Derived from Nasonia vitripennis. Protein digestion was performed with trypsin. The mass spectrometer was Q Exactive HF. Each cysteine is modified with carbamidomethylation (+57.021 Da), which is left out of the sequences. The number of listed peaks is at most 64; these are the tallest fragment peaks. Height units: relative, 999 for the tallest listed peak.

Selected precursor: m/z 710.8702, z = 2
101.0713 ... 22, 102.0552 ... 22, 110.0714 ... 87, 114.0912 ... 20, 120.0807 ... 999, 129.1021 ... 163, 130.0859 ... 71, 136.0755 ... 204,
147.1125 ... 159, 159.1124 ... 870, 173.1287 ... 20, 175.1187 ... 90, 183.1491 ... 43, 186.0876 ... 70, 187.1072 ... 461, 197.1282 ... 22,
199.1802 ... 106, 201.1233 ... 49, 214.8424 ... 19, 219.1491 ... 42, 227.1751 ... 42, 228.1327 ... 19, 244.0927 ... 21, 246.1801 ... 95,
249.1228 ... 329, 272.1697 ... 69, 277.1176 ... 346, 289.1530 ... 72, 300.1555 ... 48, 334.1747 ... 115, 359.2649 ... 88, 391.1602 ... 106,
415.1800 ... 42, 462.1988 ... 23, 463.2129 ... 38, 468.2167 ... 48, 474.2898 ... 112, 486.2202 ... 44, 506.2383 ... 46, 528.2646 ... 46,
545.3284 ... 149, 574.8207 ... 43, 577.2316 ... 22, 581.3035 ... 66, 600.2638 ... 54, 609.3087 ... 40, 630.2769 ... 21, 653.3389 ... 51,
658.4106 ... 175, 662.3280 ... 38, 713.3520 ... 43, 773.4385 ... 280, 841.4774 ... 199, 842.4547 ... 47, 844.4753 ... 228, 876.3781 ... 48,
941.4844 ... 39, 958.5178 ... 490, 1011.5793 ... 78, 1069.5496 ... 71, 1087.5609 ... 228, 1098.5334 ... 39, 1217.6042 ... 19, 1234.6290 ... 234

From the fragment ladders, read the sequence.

Precursor (2+) at m/z 710.8702: neutral mass 1419.726 Da.

y series, reading in from the C-terminus, initial value water plus a proton (19.018):
y1 147.1125: +128.0947 = K
y2 246.1801: +99.0676 = V
y3 359.2649: +113.0848 = L/I
y4 474.2898: +115.0249 = D
y5 545.3284: +71.0386 = A
y6 658.4106: +113.0822 = L/I
y7 773.4385: +115.0279 = D
y8 844.4753: +71.0368 = A
y9 958.5178: +114.0425 = N
y10 1087.5609: +129.0431 = E
y11 1234.6290: +147.0681 = F
How far from the last y ion to MH+? 186.10 = a gap consistent with S + V

b fragments, read from the N-terminus, starting with one proton (1.007):
b2 187.1072: +186.0999 = a gap consistent with S + V
b3 334.1747: +147.0675 = F
b4 463.2129: +129.0382 = E

Partial sequence: <gap 186.0999>FENADLADLVK. L is written for L/I.

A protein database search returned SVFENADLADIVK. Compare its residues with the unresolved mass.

- SV: calculated 186.100, observed 186.0999
Total: 1419.725 Da calculated, 1419.726 Da from the precursor.

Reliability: almost certain, 99%
Interpreted peaks:
147.1125,y1
246.1801,y2
359.2649,y3
474.2898,y4
545.3284,y5
658.4106,y6
773.4385,y7
844.4753,y8
958.5178,y9
1087.5609,y10
1234.6290,y11
187.1072,b2
334.1747,b3
463.2129,b4
129.1021,y1-H2O
130.0859,y1-NH3
941.4844,y9-NH3
1069.5496,y10-H2O
1217.6042,y11-NH3
609.3087,y11-NH3²⁺
159.1124,a2
186.0876,int NA
244.0927,int EN
249.1228,int FE-CO
277.1176,int FE
300.1555,int ADL
391.1602,int FEN
415.1800,int DLAD
462.1988,int FENA
102.0552,Imm-E
120.0807,Imm-F